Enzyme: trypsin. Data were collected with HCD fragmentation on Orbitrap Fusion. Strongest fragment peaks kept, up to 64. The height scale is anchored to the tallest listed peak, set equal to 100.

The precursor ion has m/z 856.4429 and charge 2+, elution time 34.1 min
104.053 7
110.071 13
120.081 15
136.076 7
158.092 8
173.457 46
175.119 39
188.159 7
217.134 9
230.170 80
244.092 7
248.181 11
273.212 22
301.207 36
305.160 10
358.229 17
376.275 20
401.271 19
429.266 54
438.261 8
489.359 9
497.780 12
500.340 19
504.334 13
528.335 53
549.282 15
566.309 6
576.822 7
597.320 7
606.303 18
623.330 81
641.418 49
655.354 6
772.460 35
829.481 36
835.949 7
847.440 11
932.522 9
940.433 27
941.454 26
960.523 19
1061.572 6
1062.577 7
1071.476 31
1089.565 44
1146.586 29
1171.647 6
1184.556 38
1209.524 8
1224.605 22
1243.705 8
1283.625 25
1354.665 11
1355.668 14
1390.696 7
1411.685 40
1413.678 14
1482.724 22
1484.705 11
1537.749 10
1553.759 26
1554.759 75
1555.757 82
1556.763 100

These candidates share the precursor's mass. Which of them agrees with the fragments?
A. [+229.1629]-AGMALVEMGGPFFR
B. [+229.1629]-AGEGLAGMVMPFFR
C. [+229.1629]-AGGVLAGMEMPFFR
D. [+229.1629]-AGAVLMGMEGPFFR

The peptide is [+229.1629]-AGAVLMGMEGPFFR (D).

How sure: very high
Ion assignments: Imm-M 104.053 | Imm-F 120.081 | y1-NH3 158.092 | y1 175.119 | cleaved tag 230.170 | a1 273.212 | b1 301.207 | y2-NH3 305.160 | b2 358.229 | a3 401.271 | b3 429.266 | a4 500.340 | b4 528.335 | y4-NH3 549.282 | y4 566.309 | y5-NH3 606.303 | y5 623.330 | b5 641.418 | b6 772.460 | b7 829.481 | p-H2O²⁺ 847.440 | a8 932.522 | y8 940.433 | b8 960.523 | a9 1061.572 | a9+i 1062.577 | y9 1071.476 | b9 1089.565 | b10 1146.586 | y10 1184.556 | y11 1283.625 | y12 1354.665 | y12+i 1355.668 | b12 1390.696 | y13 1411.685